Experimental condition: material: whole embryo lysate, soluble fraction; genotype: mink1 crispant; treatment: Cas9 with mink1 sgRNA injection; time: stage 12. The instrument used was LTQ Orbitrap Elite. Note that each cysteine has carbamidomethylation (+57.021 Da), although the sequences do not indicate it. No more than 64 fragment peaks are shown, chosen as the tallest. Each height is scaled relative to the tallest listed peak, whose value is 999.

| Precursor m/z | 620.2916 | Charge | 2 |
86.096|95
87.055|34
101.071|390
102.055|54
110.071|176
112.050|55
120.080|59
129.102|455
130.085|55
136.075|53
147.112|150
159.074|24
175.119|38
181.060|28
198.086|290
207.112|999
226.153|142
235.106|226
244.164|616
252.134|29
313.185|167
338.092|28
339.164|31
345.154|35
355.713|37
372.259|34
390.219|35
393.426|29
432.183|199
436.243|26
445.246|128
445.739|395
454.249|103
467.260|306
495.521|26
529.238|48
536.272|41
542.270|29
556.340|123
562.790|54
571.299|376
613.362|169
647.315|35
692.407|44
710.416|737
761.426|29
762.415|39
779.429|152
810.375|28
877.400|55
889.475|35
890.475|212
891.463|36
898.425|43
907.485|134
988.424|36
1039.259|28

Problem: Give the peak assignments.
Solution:
| m/z | ion |
|---|---|
| 147.11 | y1 +K |
| 244.16 | y2 +P |
| 372.26 | y3 +K |
| 556.34 | y5 +PS |
| 613.36 | y6 +G |
| 710.42 | y7 +P |
| 355.71 | y7^2 |
| 235.11 | b2 +SF |
| 129.10 | y1-H2O |
| 130.09 | y1-NH3 |
| 226.15 | y2-H2O |
| 692.41 | y7-H2O |
| 779.43 | y8-H3PO4 |
| 390.22 | y8-H3PO4^2 |
| 454.25 | y9-H3PO4^2 |
| 345.15 | b3-H2O |
| 432.18 | b4-H3PO4 |
| 529.24 | b5-H3PO4 |
| 207.11 | a2 |
| 571.30 | parent-H3PO4^2 |
| 252.13 | int(PGP) |
| 313.19 | int(PSK) |
| 339.16 | int(PGPS) |
| 467.26 | int(PGPSK) |
| 101.07 | imm(Q) |
| 120.08 | imm(F) |

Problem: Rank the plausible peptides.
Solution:
- SFQS(+79.97)PGPSKPK (confidence 99%)